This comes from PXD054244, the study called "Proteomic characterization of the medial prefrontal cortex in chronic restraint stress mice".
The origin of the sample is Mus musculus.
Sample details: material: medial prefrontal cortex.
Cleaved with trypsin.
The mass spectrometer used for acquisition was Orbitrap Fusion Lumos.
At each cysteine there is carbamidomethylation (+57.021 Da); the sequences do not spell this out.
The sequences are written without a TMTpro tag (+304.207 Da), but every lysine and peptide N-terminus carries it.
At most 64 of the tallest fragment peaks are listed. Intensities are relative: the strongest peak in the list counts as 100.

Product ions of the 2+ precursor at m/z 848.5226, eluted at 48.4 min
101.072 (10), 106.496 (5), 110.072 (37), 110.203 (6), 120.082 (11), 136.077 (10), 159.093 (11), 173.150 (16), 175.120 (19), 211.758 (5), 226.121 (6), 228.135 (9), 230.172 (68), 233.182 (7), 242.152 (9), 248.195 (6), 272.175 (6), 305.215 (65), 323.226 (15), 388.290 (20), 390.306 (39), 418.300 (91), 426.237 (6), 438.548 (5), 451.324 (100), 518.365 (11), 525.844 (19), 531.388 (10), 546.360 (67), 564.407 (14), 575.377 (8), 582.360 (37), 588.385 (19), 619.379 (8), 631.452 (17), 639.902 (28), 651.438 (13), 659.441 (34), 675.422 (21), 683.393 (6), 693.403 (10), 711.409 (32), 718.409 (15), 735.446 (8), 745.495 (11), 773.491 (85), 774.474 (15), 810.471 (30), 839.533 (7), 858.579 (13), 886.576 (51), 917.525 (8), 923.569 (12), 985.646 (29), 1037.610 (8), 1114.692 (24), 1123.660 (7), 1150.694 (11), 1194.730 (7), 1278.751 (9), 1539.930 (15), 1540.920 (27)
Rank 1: LQLNIVEMK - high, 99%
Modified residues: only the fixed ones | Mass error: +3.3 ppm | Intensity explained: 62% | Bond coverage: 8 of 8 | Protein match: N(G),N(G)-dimethylarginine dimethylaminohydrolase 1 (Ddah1, Q9CWS0) | Organism: Mus musculus | Stretches of unproven order: none
Fragment ions: 451.324 = y1 | 418.300 = b1 | 773.491 = b4 | 546.360 = b2 | 305.215 = cleaved tag | 886.576 = b5 | 390.306 = a1 | 582.360 = y2 | 659.441 = b3 | 711.409 = y3 | 810.471 = y4 | 985.646 = b6 | 1114.692 = b7 | 631.452 = a3 | 858.579 = a5 | 923.569 = y5 | 745.495 = a4 | 1150.694 = y7 | 518.365 = a2 | 101.072 = Q immonium | 693.403 = y3-18 | 228.135 = int LN | 1278.751 = y8 | 242.152 = int QL | 1037.610 = y6 | 839.533 = parent-18^2+